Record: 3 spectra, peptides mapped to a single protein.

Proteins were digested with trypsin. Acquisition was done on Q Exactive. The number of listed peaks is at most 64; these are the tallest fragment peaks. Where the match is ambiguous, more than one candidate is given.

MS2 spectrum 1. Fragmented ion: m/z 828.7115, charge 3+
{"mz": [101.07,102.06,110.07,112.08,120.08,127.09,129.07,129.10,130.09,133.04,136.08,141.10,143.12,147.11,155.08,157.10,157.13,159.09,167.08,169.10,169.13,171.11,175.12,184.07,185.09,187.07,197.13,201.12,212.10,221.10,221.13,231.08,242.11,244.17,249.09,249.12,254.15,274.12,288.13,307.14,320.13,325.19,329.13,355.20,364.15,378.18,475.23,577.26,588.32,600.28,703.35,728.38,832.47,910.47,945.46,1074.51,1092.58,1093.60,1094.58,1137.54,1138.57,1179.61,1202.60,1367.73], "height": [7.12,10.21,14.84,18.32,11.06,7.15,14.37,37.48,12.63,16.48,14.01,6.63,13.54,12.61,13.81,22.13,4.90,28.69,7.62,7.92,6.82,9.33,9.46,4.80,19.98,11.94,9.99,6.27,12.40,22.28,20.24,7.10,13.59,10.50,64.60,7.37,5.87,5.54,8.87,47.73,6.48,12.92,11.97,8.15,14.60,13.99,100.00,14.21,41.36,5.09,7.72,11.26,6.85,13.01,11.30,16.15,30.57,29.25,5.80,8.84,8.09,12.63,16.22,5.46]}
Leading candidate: M[Oxidation]TAGETWESC[Carbamidomethyl]IKEIEDLPAC[Carbamidomethyl]K (0.99)
Identified fragments: y4 = 475.23, b2 = 249.09, y2 = 307.14, y5 = 588.32, y1-H2O = 129.10, immonium W = 159.09, a2 = 221.10, b2-CH4SO = 185.09, immonium C(cam) = 133.04, y10 = 1202.60, y9 = 1074.51, int AG = 129.07, y3 = 378.18, y1-NH3 = 130.09, y1 = 147.11, int PAC[Carbamidomethyl] = 329.13, int GE = 187.07, y8 = 945.46, immonium E = 102.06, int TW = 288.13, int PA = 169.10, y6 = 703.35, int AG-CO = 101.07, b2-H2O = 231.08, int PA-CO = 141.10, b3 = 320.13, int C[Carbamidomethyl]I = 274.12

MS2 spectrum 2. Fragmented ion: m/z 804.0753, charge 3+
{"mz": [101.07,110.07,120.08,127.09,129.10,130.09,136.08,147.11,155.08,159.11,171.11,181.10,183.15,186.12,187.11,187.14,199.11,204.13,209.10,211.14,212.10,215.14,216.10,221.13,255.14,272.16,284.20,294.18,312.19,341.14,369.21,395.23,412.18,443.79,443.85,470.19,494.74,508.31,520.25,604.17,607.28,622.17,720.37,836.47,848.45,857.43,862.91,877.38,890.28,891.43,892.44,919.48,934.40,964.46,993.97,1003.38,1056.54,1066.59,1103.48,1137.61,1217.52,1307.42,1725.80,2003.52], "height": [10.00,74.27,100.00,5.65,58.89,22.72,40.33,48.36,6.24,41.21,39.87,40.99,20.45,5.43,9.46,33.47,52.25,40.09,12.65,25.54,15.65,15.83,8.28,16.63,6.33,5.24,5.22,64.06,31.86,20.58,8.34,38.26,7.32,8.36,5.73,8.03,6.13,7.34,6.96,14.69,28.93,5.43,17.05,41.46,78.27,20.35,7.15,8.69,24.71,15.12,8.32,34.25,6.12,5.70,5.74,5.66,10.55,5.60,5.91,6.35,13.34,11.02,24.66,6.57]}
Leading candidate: IPTIGFGPGAEDQAHAPNEITFK (0.99)
Identified fragments: immonium F = 120.08, y7 = 848.45, immonium H = 110.07, y2 = 294.18, y1-H2O = 129.10, int PT = 199.11, y1 = 147.11, int PT-H2O = 181.10, int IG = 171.11, y3 = 395.23, y8 = 919.48, int TI-CO = 187.14, b3 = 312.19, b2 = 211.14, y1-NH3 = 130.09, int PNE = 341.14, a2 = 183.15, int TI = 215.14, int PN = 212.10, y17++ = 891.43, int AH = 209.10, y9 = 1056.54, immonium Q = 101.07, int PTIG = 369.21, int PGAED = 470.19, y4 = 508.31, int APNE = 412.18, y16++ = 862.91, int GP = 155.08, int GP-CO = 127.09, int TIG = 272.16, a3 = 284.20

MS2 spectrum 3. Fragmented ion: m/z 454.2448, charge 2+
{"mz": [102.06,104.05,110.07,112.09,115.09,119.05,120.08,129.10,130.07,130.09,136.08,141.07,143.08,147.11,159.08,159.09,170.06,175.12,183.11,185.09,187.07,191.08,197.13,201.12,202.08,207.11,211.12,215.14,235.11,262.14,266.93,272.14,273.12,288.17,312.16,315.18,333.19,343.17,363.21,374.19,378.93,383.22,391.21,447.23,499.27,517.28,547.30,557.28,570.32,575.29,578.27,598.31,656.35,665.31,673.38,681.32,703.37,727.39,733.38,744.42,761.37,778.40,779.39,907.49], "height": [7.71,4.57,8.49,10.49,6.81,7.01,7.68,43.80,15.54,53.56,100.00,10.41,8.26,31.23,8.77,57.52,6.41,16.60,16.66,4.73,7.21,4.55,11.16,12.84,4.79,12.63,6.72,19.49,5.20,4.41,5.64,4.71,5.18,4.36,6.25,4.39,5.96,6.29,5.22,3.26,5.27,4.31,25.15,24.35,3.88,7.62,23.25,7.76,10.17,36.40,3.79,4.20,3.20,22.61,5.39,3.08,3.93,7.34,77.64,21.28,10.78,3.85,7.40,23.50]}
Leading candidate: YARPSWK (0.99)
Identified fragments: immonium Y = 136.08, a6 = 733.38, immonium W = 159.09, y1-NH3 = 130.09, y1-H2O = 129.10, b5 = 575.29, y1 = 147.11, b3 = 391.21, a5 = 547.30, y6 = 744.42, a2 = 207.11, b6 = 761.37, immonium R-NH3 = 112.09, b5-H2O = 557.28, y4 = 517.28, y6-NH3 = 727.39, y2 = 333.19, y5 = 673.38, a3 = 363.21, b2 = 235.11, int PS = 185.09, b3-NH3 = 374.19, y5-NH3 = 656.35

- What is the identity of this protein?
  Putative peptidase (ygeY, A0A0B7GUD4, Treponema phagedenis).

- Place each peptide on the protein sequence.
  MTAGETWESCIKEIEDLPACK (288-308), YARPSWK (319-325), IPTIGFGPGAEDQAHAPNEITFK (398-420).

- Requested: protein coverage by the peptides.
  The protein has 440 residues and they cover 51 of them (12%).